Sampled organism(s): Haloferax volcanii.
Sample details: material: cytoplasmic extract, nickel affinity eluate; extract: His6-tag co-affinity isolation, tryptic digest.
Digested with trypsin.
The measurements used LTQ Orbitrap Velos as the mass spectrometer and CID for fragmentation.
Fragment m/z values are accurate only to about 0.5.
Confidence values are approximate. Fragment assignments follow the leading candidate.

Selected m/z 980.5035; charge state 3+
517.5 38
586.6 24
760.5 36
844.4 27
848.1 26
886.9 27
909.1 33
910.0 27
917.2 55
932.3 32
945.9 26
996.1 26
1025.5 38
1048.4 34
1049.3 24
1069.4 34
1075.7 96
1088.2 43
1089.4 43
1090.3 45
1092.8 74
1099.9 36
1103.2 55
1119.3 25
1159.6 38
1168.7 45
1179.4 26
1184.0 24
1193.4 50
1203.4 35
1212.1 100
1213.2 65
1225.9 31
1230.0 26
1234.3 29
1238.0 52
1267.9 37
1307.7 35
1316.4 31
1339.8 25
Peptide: no reliable match
Measured neutral mass: 2938.489 Da